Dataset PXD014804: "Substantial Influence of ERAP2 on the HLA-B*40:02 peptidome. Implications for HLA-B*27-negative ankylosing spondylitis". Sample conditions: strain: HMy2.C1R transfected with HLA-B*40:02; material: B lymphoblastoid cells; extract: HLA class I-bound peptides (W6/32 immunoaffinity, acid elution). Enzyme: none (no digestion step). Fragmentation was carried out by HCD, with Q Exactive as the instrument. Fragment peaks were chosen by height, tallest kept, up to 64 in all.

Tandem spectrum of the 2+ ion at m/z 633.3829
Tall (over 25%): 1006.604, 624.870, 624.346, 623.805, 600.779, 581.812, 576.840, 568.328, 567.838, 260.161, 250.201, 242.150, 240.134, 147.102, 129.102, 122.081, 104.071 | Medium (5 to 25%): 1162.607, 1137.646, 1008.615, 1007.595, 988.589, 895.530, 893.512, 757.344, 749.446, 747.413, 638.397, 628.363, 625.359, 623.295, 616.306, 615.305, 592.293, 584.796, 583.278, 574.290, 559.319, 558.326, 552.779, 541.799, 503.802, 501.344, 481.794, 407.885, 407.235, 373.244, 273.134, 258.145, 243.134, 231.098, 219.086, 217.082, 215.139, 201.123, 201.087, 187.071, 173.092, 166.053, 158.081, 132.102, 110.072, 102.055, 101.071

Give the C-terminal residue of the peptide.
L/I = leucine or isoleucine.

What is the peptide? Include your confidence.
KELEKHKIQL [confident]

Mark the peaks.
ion	m/z
Imm-Q	101.071
Imm-E	102.055
Imm-H	110.072
y1	132.102
b2-H2O	240.134
y2-H2O	242.150
y2-NH3	243.134
b2	258.145
y2	260.161
y3	373.244
y4	501.344
b8++	503.802
b9-NH3++	559.319
b9++	567.838
precursor-NH3++	624.870
b5	628.363
y5	638.397
b6-H2O	747.413
b7	893.512
y7	895.530
b8-H2O	988.589
b8	1006.604
y8	1008.615
y9	1137.646

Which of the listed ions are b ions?
b2, b5, b7, b8 and b9.

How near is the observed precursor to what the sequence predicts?
Error +0.7 ppm vs. calculated m/z 633.3824.

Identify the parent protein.
Dynactin subunit 1 (DCTN1, Q14203), residues 246 to 255.

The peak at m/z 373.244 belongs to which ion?
The peak at m/z 373.244 is assigned to y3, which represents the last 3 residues (IQL), charge 1+.